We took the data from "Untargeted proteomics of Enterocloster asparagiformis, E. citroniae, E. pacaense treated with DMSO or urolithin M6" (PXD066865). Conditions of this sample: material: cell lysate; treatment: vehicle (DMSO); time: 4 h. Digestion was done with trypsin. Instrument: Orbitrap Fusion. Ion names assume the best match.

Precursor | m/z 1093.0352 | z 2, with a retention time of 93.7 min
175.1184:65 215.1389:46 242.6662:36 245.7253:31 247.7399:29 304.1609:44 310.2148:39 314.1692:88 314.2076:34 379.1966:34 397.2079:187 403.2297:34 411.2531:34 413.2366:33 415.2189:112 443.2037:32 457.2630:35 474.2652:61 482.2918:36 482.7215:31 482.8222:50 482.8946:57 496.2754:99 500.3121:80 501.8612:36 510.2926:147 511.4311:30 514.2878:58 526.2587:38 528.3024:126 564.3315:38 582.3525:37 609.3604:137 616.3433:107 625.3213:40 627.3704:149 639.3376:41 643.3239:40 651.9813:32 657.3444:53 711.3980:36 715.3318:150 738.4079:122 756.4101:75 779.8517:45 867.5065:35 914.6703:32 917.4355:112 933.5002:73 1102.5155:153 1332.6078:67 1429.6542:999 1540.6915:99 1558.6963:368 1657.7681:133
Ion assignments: 175.1184 is y1 | 215.1389 is internal LT | 304.1609 is y2 | 314.1692 is b3 | 314.2076 is internal TLV | 397.2079 is b4-18 | 403.2297 is y3 | 415.2189 is b4 | 457.2630 is internal ELTL | 474.2652 is y4 | 510.2926 is b5-18 | 528.3024 is b5 | 609.3604 is b6-18 | 616.3433 is y6 | 627.3704 is b6 | 715.3318 is y14^2 | 738.4079 is b7-18 | 756.4101 is b7 | 779.8517 is y15^2 | 917.4355 is y9 | 1102.5155 is y11 | 1332.6078 is y13 | 1429.6542 is y14 | 1540.6915 is y15-18 | 1558.6963 is y15 | 1657.7681 is y16
Peptide: AELTLVEPTEGQGEDAAAVER
Confidence: very high
PTMs: none; Mass error: +0.6 ppm; Cleavages seen: 13 of 20; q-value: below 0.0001; Protein: Threonylcarbamoyl-AMP synthase (CLOSTASPAR_06209, C0DAA6); Protein positions: 244-264; Measured neutral mass: 2184.056 Da; Residues whose order the peaks leave open: A1-L3, T9-E10, G11-Q12, G13-D15